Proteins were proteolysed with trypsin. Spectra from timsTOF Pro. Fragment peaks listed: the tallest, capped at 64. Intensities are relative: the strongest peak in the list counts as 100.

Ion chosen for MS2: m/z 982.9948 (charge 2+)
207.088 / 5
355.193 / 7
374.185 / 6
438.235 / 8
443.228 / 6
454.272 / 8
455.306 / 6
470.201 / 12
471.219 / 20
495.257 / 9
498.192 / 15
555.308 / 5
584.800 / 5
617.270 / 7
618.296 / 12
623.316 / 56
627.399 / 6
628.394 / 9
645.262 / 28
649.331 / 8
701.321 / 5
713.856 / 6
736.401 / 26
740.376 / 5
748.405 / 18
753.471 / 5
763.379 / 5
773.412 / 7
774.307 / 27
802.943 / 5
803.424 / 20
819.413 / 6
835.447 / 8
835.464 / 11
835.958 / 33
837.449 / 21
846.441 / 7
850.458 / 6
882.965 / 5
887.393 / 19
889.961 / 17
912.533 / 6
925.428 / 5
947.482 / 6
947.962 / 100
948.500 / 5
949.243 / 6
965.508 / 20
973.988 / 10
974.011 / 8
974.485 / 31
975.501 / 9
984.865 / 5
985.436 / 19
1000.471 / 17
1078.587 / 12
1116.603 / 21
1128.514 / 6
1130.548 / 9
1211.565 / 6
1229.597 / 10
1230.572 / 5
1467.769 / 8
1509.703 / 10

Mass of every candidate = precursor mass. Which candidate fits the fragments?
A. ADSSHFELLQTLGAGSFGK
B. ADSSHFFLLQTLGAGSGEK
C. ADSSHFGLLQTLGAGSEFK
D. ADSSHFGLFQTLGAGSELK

It's A: ADSSHFELLQTLGAGSFGK. Matched fragment ions of the b and y series: 17 for A, 7 for B, 6 for C and 6 for D.

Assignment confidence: 0.99
Peak assignments:
| m/z | ion |
|---|---|
| 438.235 | y4 |
| 470.201 | a5 |
| 495.257 | y5 |
| 498.192 | b5 |
| 617.270 | a6 |
| 623.316 | y7 |
| 645.262 | b6 |
| 736.401 | y8 |
| 774.307 | b7 |
| 837.449 | y9 |
| 846.441 | y16²⁺ |
| 887.393 | b8 |
| 889.961 | y17²⁺ |
| 947.482 | y18²⁺ |
| 965.508 | y10 |
| 973.988 | parent-H2O²⁺ |
| 974.485 | parent-NH3²⁺ |
| 1000.471 | b9 |
| 1078.587 | y11 |
| 1211.565 | b11-H2O |
| 1229.597 | b11 |
| 1467.769 | y14 |